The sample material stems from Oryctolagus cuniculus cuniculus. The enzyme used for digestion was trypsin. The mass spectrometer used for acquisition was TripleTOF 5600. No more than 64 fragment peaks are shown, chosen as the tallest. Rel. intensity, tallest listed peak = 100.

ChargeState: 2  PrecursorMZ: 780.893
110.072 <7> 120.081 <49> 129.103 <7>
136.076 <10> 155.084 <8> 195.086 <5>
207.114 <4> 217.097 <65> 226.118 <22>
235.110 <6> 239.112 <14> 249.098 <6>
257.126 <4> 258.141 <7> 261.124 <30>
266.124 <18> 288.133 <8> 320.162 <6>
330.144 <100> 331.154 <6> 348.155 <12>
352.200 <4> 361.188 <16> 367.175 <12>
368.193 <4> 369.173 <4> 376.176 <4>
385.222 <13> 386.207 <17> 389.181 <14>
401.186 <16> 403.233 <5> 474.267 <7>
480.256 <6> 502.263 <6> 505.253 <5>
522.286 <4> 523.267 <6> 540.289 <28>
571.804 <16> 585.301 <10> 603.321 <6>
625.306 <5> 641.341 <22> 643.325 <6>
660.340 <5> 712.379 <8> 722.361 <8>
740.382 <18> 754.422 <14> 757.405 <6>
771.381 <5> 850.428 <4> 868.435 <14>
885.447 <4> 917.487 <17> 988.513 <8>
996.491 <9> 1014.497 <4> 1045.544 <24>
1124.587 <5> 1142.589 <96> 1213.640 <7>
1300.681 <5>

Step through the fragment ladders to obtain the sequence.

The neutral mass calculated from the precursor m/z 780.893 and charge 2+ is 1559.771 Da.

Stepping through the y ions from the C-terminus, beginning from water plus a proton (19.018):
y(n) 403.233: +384.215 = a stretch of undetermined residues
y(n) 540.289: +137.056 = H
y(n) 641.341: +101.052 = T
y(n) 754.422: +113.081 = L/I
y(n) 917.487: +163.065 = Y
y(n) 988.513: +71.026 = A
y(n) 1045.544: +57.031 = G
y(n) 1142.589: +97.045 = P
y(n) 1213.640: +71.051 = A
y(n) 1300.681: +87.041 = S
Final y -> MH+: 260.10 = maybe E + M, or P + Y; order not shown

b ions in order from the N-terminus, measured from a proton (1.007):
b2 261.124: +260.117 = maybe L/I + M(+15.99), or P + Y; order not shown
b3 348.155: +87.031 = S

What the steps support is [gap 260.117]SAPGAYLTH[gap 384.215]; they leave the rest open. Mass does not tell L from I, so L stands for either.

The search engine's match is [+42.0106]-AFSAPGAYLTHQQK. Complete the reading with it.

260.117 = [+42.0106]-AF (calculated 260.116)
384.215 = QQK (calculated 384.212)
The peptide's calculated mass is 1559.773 Da.

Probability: 99%
Interpreted peaks:
403.23: y_3
540.29: y_4
641.34: y_5
754.42: y_6
917.49: y_7
988.51: y_8
1045.54: y_9
523.27: y_9²⁺
1142.59: y_10
571.80: y_10²⁺
1213.64: y_11
1300.68: y_12
261.12: b_2
348.16: b_3
129.10: y_1-H2O
258.14: y_2-NH3
385.22: y_3-H2O
386.21: y_3-NH3
1124.59: y_10-H2O
330.14: b_3-H2O
401.19: b_4-H2O
320.16: a_3
155.08: PG internal
207.11: FS-CO internal
217.10: FS-H2O internal
226.12: APG internal
235.11: FS internal
239.11: TH internal
257.13: QQ internal
266.12: HQ internal
352.20: LTH internal
367.18: THQ internal
389.18: PGAY internal
480.26: LTHQ internal
502.26: PGAYL internal
110.07: Imm-H
120.08: Imm-F
136.08: Imm-Y